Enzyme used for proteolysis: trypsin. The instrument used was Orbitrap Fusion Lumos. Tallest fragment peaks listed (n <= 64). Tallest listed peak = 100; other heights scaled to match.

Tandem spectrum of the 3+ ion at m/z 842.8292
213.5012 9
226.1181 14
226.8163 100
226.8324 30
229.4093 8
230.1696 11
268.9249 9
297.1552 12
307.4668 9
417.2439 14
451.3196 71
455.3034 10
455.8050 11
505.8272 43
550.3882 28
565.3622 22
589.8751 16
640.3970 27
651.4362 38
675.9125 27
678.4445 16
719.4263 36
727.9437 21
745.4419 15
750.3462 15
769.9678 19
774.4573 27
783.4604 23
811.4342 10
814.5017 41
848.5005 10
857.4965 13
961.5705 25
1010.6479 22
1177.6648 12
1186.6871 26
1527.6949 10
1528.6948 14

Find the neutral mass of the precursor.
Neutral mass: 2525.466 Da; formula: (m/z − 1.00728) × 3.

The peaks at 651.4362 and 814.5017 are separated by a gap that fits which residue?
The gap equals 163.0655 and corresponds to tyrosine (Y), which has a residue mass of 163.0633.

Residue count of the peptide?
15 residues in total.

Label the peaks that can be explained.
* 451.32 = y1 +K[TMTpro]
* 550.39 = y2 +V
* 651.44 = y3 +T
* 814.50 = y4 +Y
* 961.57 = y5 +F
* 455.30 = b3(2+) +[TMTpro]-K[TMTpro]TA
* 1010.65 = b4 +T
* 505.83 = b4(2+)
* 589.88 = b6(2+) +PA
* 640.40 = b7(2+) +T
* 675.91 = b8(2+) +A
* 719.43 = b9(2+) +S
* 783.46 = b10(2+) +Q
* 774.46 = b10-H2O(2+)
* 455.81 = b3(2+) isotope

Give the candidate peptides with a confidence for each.
[TMTpro]-K[TMTpro]TATPATASQFYTVK[TMTpro] (99%)

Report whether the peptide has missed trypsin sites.
Cleavage was missed after K1, for a total of 1.

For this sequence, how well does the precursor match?
With a calculated m/z of 842.8298, the error comes to -0.7 ppm.

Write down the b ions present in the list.
b3, b4, b6, b7, b8, b9 and b10.